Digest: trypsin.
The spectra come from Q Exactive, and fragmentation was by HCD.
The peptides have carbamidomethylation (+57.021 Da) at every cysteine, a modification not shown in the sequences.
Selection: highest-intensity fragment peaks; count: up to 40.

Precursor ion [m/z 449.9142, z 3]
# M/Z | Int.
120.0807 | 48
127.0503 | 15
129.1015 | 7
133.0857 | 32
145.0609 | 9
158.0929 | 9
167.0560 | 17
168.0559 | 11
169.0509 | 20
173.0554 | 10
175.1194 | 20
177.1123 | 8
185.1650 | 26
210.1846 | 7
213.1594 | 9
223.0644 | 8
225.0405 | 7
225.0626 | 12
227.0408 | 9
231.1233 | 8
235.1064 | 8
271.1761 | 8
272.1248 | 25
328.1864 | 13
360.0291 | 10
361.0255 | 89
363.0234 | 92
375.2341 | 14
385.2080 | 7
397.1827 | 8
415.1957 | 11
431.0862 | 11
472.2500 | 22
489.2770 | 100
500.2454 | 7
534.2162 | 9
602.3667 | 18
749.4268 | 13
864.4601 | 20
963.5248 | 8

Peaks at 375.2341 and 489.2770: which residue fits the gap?
With a residue mass of 114.0429, asparagine (N) matches the gap of 114.0429.

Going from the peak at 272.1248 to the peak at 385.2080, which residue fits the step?
Difference 113.0832, in line with leucine or isoleucine (L/I) (residue mass 113.0841).

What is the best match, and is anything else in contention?
GDVIVDFINSLR
Match confidence: very strong

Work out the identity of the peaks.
{"y1": 175.12, "y3": 375.23, "y4": 489.28, "y5": 602.37, "y6": 749.43, "y7": 864.46, "y8": 963.52, "b2": 173.06, "b3": 272.12, "b4": 385.21, "y1-NH3": 158.09, "y2-NH3": 271.18, "y4-NH3": 472.25, "a2": 145.06, "internal-VI-CO": 185.17, "internal-VI": 213.16, "internal-DVI": 328.19, "imm(F)": 120.08}